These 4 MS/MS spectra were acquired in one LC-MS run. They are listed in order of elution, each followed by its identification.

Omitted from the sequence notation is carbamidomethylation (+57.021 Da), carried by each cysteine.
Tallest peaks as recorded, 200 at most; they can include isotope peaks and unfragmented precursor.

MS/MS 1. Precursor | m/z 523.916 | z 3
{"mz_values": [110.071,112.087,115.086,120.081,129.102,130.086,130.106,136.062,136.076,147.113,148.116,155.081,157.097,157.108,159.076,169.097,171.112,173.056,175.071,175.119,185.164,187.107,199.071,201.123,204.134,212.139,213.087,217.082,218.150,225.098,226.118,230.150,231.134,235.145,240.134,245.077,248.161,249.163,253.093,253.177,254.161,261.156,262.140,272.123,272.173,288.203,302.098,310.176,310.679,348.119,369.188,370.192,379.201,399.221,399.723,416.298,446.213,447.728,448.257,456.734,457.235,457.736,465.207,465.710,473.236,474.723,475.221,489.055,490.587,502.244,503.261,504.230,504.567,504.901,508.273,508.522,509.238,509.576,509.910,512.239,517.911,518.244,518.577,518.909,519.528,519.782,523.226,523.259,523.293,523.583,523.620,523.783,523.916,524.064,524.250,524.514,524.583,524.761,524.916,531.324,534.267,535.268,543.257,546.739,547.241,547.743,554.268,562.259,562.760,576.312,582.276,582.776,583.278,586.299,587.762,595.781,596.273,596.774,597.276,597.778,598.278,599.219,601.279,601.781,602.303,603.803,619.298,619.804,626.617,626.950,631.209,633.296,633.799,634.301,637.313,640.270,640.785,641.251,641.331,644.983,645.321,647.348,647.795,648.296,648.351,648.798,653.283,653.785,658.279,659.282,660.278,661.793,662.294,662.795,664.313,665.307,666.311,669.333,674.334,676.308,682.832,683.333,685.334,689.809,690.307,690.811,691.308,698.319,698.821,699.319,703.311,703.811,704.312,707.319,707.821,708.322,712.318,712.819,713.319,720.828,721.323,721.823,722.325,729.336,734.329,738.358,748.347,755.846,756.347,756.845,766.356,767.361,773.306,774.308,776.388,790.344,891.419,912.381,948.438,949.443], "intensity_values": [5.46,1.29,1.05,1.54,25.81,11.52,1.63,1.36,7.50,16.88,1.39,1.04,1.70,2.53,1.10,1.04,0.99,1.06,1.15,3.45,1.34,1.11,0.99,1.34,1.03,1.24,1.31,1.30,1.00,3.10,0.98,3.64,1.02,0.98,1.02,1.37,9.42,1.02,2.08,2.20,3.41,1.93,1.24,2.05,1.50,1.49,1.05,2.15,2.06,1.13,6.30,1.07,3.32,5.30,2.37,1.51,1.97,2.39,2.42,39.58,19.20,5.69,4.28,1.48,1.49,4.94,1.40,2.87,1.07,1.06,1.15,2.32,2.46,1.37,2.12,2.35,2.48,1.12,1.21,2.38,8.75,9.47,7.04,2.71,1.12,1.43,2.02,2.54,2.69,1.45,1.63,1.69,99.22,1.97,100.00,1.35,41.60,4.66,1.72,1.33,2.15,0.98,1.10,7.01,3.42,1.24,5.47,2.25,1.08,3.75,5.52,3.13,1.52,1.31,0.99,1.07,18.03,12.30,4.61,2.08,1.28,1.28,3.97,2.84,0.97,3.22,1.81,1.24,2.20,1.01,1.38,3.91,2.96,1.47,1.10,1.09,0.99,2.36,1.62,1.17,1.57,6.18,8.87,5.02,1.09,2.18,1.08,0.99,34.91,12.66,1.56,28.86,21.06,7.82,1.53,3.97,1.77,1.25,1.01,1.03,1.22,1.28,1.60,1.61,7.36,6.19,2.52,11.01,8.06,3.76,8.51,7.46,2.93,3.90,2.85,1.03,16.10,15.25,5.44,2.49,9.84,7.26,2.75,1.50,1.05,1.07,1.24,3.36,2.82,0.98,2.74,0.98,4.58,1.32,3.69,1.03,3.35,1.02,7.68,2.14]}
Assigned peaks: 147.11 y1+; 248.16 y2+; 379.20 y3+; 641.33 y5+; 399.22 y6++; 456.73 y7++; 601.28 y10++; 707.32 y12++; 254.16 b2+; 369.19 b3+; 543.26 b5+; 658.28 b6+; 773.31 b7+; 465.21 b8++; 546.74 b9++; 596.27 b10++; 661.79 b11++; 712.32 b12++; 129.10 y1-H2O+; 130.09 y1-NH3+; 230.15 y2-H2O+; 231.13 y2-NH3+; 447.73 y7-H2O++; 698.32 y12-H2O++; 640.27 b6-H2O+; 641.25 b6-NH3+; 912.38 b8-NH3+; 587.76 b10-NH3++; 653.28 b11-NH3++; 703.31 b12-H2O++; 517.91 precursor-H2O+++; 518.24 precursor-NH3+++; 523.92 precursor+++; 175.07 int(SS); 213.09 int(PD); 534.27 int(DRYV); 112.09 imm(R-NH3); 136.08 imm(Y); 130.11 y1-H2O+ 13C; 148.12 y1+ 13C; 249.16 y2+ 13C; 370.19 b3+ 13C; 399.72 y6++ 13C; 457.24 y7++ 13C; 457.74 y7++ 13C2; 465.71 b8++ 13C; 518.58 precursor-NH3+++ 13C; 518.91 precursor-NH3+++ 13C2; 524.25 precursor+++ 13C; 524.58 precursor+++ 13C2; 524.92 precursor+++ 13C3; 535.27 int(DRYV) 13C; 547.24 b9++ 13C; 547.74 b9++ 13C2; 596.77 b10++ 13C; 597.28 b10++ 13C2; 597.78 b10++ 13C3; 601.78 y10++ 13C; 653.79 b11-NH3++ 13C; 659.28 b6+ 13C; 662.29 b11++ 13C; 662.80 b11++ 13C2; 698.82 y12-H2O++ 13C; 699.32 y12-H2O++ 13C2; 703.81 b12-H2O++ 13C; 704.31 b12-H2O++ 13C2; 707.82 y12++ 13C; 708.32 y12++ 13C2; 712.82 b12++ 13C; 713.32 b12++ 13C2; 774.31 b7+ 13C
Candidate sequences: {"RPDSSDDRYVMTK": 0.99}

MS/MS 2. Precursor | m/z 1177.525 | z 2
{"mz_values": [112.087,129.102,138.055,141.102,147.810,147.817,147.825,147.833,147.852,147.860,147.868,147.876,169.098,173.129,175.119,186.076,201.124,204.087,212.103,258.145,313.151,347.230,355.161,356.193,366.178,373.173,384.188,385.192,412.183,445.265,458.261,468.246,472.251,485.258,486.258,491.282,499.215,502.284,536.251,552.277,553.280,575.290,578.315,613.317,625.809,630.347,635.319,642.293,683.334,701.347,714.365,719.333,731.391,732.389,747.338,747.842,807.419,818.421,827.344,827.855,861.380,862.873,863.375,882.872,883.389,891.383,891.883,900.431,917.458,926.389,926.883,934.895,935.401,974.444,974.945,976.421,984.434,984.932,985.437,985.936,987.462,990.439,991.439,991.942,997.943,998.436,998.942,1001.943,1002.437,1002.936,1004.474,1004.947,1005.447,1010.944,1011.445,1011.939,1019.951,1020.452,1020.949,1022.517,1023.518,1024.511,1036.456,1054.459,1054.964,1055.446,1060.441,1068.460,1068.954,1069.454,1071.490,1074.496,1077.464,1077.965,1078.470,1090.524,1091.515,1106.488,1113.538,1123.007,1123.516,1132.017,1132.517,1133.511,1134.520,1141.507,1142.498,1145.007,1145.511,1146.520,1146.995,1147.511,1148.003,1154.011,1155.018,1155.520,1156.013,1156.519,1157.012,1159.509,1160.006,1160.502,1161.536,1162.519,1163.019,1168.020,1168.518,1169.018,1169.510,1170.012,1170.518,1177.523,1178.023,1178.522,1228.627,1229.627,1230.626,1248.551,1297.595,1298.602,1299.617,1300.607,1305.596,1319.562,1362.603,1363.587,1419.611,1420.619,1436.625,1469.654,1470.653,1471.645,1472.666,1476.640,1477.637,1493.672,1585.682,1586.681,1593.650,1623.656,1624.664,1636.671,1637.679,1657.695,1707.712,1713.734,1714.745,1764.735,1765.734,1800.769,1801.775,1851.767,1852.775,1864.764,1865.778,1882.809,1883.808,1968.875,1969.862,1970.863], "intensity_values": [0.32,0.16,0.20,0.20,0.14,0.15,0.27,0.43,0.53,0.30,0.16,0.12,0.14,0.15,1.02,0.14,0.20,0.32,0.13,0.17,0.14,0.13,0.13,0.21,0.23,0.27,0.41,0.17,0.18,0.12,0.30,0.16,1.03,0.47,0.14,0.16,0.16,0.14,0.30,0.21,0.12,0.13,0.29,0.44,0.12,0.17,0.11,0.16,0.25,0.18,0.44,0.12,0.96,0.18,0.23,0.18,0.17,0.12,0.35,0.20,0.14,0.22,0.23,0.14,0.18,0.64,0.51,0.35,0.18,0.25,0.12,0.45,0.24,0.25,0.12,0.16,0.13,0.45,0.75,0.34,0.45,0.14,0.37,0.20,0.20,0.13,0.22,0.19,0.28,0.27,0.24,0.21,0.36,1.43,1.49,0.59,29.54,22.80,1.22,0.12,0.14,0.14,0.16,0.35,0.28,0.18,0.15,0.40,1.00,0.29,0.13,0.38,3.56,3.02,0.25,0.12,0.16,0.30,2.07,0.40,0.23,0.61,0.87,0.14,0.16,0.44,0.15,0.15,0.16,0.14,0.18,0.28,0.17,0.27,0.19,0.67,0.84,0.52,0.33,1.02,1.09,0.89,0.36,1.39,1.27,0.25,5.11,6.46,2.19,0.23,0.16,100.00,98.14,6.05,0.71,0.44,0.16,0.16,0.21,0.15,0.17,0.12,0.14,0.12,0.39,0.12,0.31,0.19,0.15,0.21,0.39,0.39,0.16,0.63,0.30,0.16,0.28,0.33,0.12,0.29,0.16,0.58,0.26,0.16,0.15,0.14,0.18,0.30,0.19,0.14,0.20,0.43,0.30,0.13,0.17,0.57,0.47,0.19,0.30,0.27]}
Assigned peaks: 175.12 y1+; 445.27 y4+; 502.28 y5+; 630.35 y7+; 731.39 y8+; 917.46 y10+; 1091.52 y12+; 1493.67 y18+; 747.34 y18++; 862.87 y20++; 891.38 y21++; 934.90 y22++; 991.44 y23++; 1019.95 y24++; 1077.46 y25++; 201.12 b2+; 373.17 b4+; 701.35 b8+; 861.38 b9+; 1623.66 b19+; 485.26 y5-NH3+; 613.32 y7-NH3+; 714.37 y8-NH3+; 900.43 y10-NH3+; 987.46 y11-NH3+; 1074.50 y12-NH3+; 1248.55 y14-NH3+; 1362.60 y16-NH3+; 1419.61 y17-NH3+; 1476.64 y18-NH3+; 1636.67 y19-NH3+; 1707.71 y20-NH3+; 1764.74 y21-NH3+; 882.87 y21-NH3++; 1851.77 y22-NH3+; 926.39 y22-NH3++; 1010.94 y24-H2O++; 1068.46 y25-H2O++; 1068.95 y25-NH3++; 355.16 b4-H2O+; 468.25 b5-H2O+; 683.33 b8-H2O+; 173.13 a2+; 1168.52 precursor-H2O++; 1177.52 precursor++; 258.15 int(GLS); 112.09 imm(R-NH3); 486.26 y5-NH3+ 13C; 732.39 y8+ 13C; 747.84 y18++ 13C; 863.38 y20++ 13C; 891.88 y21++ 13C; 926.88 y22-NH3++ 13C; 935.40 y22++ 13C; 991.94 y23++ 13C; 1011.45 y24-H2O++ 13C; 1011.94 y24-H2O++ 13C2; 1020.45 y24++ 13C; 1020.95 y24++ 13C2; 1069.45 y25-NH3++ 13C; 1077.97 y25++ 13C; 1078.47 y25++ 13C2; 1169.02 precursor-H2O++ 13C; 1169.51 precursor-H2O++ 13C2; 1170.01 precursor-H2O++ 13C3; 1178.02 precursor++ 13C; 1178.52 precursor++ 13C2; 1420.62 y17-NH3+ 13C; 1477.64 y18-NH3+ 13C; 1624.66 b19+ 13C; 1637.68 y19-NH3+ 13C; 1765.73 y21-NH3+ 13C; 1852.78 y22-NH3+ 13C
Candidate sequences: {"SLDGLSGACGGGGSSSSGETGAGGGRR": 0.90}

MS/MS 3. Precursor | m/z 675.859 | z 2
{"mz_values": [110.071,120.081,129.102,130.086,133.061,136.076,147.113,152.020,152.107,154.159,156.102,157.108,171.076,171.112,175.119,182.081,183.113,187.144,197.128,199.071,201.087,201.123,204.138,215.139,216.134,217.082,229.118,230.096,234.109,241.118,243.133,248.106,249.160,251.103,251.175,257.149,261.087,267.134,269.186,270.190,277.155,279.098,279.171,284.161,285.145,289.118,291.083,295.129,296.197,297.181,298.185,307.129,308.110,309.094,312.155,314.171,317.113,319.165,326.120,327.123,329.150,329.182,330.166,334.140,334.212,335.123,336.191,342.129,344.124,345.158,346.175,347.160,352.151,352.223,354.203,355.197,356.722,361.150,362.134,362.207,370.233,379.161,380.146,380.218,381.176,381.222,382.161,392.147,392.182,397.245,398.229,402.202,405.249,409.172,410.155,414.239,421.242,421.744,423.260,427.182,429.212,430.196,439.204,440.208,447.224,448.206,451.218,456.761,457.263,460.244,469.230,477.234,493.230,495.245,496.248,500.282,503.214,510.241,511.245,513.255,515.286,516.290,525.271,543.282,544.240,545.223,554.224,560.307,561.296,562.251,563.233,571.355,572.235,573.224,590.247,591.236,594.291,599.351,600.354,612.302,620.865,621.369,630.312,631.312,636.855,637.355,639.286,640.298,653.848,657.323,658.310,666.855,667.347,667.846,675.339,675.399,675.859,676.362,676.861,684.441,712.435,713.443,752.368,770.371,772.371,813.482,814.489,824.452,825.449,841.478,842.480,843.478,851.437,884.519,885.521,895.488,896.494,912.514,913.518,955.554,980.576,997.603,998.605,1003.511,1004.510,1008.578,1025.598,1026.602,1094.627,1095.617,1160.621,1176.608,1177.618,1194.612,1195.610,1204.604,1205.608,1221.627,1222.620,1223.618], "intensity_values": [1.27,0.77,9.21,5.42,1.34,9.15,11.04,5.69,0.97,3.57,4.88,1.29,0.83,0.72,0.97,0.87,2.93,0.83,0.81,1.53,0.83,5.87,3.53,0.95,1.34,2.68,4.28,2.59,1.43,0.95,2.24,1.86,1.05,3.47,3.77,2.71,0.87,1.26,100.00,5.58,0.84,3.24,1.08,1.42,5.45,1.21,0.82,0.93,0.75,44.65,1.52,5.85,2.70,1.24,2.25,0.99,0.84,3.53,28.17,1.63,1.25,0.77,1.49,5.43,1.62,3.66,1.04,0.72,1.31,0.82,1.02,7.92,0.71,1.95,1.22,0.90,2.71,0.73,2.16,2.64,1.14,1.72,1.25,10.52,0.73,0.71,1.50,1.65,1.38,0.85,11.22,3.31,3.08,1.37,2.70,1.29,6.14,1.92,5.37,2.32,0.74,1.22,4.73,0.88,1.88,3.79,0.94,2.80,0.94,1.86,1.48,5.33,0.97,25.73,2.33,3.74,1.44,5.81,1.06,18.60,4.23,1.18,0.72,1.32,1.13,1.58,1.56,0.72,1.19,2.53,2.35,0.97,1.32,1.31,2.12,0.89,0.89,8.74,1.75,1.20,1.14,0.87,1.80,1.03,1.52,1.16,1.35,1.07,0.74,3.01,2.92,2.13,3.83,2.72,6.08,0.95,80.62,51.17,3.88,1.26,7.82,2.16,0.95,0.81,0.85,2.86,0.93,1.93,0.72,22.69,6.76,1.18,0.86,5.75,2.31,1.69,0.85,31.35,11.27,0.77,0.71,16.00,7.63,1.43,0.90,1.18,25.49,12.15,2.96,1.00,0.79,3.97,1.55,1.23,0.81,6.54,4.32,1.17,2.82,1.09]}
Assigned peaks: 175.12 y1+; 477.23 y4+; 752.37 y6+; 851.44 y7+; 1222.62 y11+; 216.13 b2+; 500.28 b5+; 599.35 b6+; 1176.61 b11+; 157.11 y1-H2O+; 1204.60 y11-H2O+; 355.20 b4-NH3+; 571.36 a6+; 666.86 precursor-H2O++; 667.35 precursor-NH3++; 675.86 precursor++; 120.08 imm(F); 600.35 b6+ 13C; 667.85 precursor-NH3++ 13C; 676.36 precursor++ 13C; 676.86 precursor++ 13C2; 1177.62 b11+ 13C; 1205.61 y11-H2O+ 13C; 1223.62 y11+ 13C
Candidate sequences: {"KSGVQVFQQSSR": 0.90}

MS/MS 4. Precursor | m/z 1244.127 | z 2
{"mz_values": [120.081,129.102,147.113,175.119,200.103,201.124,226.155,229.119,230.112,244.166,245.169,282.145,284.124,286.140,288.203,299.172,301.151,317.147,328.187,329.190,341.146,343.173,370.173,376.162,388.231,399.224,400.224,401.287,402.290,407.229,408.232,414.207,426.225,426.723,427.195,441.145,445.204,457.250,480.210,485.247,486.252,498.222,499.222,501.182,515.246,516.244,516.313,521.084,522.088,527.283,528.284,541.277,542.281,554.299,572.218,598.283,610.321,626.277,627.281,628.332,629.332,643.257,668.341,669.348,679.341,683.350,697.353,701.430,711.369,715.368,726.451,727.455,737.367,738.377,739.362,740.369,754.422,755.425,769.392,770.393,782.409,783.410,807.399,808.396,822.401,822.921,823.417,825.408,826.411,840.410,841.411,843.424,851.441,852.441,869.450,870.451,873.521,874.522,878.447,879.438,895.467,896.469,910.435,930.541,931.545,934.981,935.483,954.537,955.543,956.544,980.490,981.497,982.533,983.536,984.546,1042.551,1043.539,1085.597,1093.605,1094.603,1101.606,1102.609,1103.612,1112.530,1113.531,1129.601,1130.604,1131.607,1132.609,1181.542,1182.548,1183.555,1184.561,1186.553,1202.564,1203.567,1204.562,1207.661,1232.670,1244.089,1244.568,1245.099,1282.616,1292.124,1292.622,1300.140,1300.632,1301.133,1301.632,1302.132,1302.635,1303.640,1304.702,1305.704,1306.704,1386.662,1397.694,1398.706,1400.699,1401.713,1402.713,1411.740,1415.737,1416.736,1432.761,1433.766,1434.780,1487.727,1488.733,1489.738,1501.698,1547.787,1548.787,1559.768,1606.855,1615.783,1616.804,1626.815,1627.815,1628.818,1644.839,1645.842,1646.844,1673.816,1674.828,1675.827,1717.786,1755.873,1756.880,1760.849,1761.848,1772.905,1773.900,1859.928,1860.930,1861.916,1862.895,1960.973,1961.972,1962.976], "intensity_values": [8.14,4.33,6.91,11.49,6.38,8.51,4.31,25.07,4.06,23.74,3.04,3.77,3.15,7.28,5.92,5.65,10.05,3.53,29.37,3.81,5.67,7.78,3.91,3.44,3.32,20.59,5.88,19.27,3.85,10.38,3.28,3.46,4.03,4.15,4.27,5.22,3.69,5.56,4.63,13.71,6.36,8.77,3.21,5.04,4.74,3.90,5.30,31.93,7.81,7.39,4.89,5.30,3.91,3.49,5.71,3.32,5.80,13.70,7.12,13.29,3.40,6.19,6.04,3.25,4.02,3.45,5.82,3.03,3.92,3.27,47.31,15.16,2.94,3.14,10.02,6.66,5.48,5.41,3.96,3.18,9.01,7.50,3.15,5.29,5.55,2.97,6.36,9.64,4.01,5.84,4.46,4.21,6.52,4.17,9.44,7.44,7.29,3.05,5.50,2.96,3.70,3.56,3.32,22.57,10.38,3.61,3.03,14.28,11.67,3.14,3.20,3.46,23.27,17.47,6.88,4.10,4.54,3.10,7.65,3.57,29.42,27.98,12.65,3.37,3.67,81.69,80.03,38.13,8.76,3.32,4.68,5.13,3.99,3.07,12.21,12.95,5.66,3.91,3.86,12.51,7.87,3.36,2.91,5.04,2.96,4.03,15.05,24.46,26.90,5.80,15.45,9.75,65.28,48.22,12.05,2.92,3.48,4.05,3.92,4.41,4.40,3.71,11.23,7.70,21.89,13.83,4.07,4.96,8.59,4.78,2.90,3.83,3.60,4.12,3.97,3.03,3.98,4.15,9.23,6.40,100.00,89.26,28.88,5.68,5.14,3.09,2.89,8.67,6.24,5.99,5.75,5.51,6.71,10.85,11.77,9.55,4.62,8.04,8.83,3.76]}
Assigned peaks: 175.12 y1+; 288.20 y2+; 401.29 y3+; 516.31 y4+; 726.45 y6+; 873.52 y7+; 930.54 y8+; 1093.61 y9+; 1304.70 y11+; 1432.76 y12+; 1547.79 y13+; 1644.84 y14+; 822.92 y14++; 1772.91 y15+; 1859.93 y16+; 1960.97 y17+; 229.12 b2+; 328.19 b3+; 399.22 b4+; 527.28 b5+; 628.33 b6+; 715.37 b7+; 843.42 b8+; 1183.56 b11+; 1415.74 y12-NH3+; 1626.82 y14-H2O+; 1627.82 y14-NH3+; 1755.87 y15-NH3+; 878.45 y15-NH3++; 610.32 b6-H2O+; 697.35 b7-H2O+; 825.41 b8-H2O+; 201.12 a2+; 200.10 int(AQ); 230.11 int(QT); 299.17 int(VAQ); 301.15 int(AQT); 317.15 int(QTS); 341.15 int(QPD); 445.20 int(QTSQ); 120.08 imm(F); 329.19 b3+ 13C; 400.22 b4+ 13C; 402.29 y3+ 13C; 528.28 b5+ 13C; 629.33 b6+ 13C; 727.46 y6+ 13C; 826.41 b8-H2O+ 13C; 874.52 y7+ 13C; 931.55 y8+ 13C; 1094.60 y9+ 13C; 1184.56 b11+ 13C; 1305.70 y11+ 13C; 1306.70 y11+ 13C2; 1416.74 y12-NH3+ 13C; 1433.77 y12+ 13C; 1434.78 y12+ 13C2; 1548.79 y13+ 13C; 1628.82 y14-NH3+ 13C; 1645.84 y14+ 13C; 1646.84 y14+ 13C2; 1756.88 y15-NH3+ 13C; 1773.90 y15+ 13C; 1860.93 y16+ 13C; 1961.97 y17+ 13C; 1962.98 y17+ 13C2
Candidate sequences: {"DLVAQTSQPDQPNYGFPLDLLR": 0.99}

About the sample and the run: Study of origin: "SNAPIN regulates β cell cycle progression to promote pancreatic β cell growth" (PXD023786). The sample was obtained from Mus musculus. The study asks how SNAPIN promotes pancreatic beta cell growth. Flag-tagged SNAPIN or an empty vector was expressed in mouse Min6 beta cells and immunoprecipitated with Flag beads in triplicate, and the bound proteins were identified by LC-MS/MS to find SNAPIN-interacting proteins. Sample conditions: strain: Min6; material: pancreatic beta cell line cells; treatment: anti-Flag pull-down; extract: Flag immunoprecipitation eluate. Digestion enzyme: trypsin. Instrument = Orbitrap Fusion Lumos; fragmentation = HCD.